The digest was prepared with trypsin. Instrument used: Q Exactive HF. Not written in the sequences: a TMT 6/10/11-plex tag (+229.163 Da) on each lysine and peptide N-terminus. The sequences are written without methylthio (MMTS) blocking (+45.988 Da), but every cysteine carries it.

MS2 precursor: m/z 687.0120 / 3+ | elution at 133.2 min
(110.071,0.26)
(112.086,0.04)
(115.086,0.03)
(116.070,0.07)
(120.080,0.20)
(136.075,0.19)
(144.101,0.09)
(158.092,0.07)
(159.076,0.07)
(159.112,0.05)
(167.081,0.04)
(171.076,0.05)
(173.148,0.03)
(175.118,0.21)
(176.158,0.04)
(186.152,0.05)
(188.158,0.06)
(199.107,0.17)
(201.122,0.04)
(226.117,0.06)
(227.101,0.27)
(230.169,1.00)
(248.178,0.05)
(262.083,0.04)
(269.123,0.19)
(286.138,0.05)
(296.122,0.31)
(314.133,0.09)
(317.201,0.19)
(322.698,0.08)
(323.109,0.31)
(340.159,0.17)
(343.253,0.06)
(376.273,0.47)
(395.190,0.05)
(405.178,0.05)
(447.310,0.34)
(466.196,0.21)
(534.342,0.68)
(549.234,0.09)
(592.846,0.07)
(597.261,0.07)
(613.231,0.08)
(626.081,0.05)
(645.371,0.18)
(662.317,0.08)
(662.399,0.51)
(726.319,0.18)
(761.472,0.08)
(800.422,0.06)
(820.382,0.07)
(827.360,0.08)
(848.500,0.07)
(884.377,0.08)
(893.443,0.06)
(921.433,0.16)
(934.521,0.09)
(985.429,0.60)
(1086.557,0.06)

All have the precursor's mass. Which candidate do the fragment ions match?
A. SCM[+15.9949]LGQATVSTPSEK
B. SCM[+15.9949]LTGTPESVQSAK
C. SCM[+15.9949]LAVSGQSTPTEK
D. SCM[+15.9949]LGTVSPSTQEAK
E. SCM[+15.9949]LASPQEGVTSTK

B, which is SCM[+15.9949]LTGTPESVQSAK. Matching b and y ions: 5 for A, 13 for B, 5 for C, 7 for D and 6 for E.

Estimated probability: 99%
Fragment assignments: y1 376.27, y2 447.31, y3 534.34, y4 662.40, y5 761.47, y6 848.50, b1 317.20, b2 466.20, b3 613.23, b4 726.32, b5 827.36, b6 884.38, b7 985.43, y4-NH3 645.37, y4-H2O^2 322.70, b3-CH4SO 549.23, b4-CH4SO 662.32, b6-CH4SO 820.38, b7-CH4SO 921.43, int. TG 159.08, int. TP 199.11, int. PE 227.10, int. PES-H2O 296.12, int. PES 314.13, cleaved tag 230.17